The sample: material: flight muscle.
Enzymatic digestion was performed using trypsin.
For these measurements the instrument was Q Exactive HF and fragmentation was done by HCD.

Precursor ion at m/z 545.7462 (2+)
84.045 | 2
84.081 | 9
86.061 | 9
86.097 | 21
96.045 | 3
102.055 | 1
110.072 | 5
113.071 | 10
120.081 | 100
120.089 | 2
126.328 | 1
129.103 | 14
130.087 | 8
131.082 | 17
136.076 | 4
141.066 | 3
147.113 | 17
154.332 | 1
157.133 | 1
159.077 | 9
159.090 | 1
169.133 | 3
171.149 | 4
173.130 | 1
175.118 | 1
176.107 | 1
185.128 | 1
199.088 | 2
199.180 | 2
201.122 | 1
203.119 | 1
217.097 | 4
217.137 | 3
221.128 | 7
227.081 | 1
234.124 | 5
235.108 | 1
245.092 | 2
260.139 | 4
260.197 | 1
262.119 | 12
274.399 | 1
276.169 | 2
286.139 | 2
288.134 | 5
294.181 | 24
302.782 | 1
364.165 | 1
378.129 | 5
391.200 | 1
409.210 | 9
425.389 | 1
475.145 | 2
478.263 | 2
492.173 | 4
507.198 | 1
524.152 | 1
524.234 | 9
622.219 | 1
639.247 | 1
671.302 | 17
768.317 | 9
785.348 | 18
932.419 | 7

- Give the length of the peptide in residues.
  9 residues.

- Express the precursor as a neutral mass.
  Using (m/z − 1.00728) × 2, the mass is 1089.478 Da.

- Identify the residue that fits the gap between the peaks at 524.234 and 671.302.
  gap=147.068; residue=phenylalanine (F); residue mass=147.068

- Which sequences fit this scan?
  GTFNFDDFK
Reliability: very high, 99%

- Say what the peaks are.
  immonium K-NH3 84.081, immonium F 120.081, y1-H2O+ 129.103, y1-NH3+ 130.087, a2+ 131.082, b2-H2O+ 141.066, y1+ 147.113, b2+ 159.077, int FN-CO 234.124, int FN 262.119, y2-H2O+ 276.169, b3-H2O+ 288.134, y2+ 294.181, int FDD 378.129, y3-H2O+ 391.200, y3+ 409.210, int NFDD 492.173, y4+ 524.234, y5+ 671.302, y6-NH3+ 768.317, y6+ 785.348, y7+ 932.419

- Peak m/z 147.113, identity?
  The signal at m/z 147.113 is annotated y1+: the last residue (K), charge 1+.

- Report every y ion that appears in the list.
  y1, y2, y3, y4, y5, y6 and y7.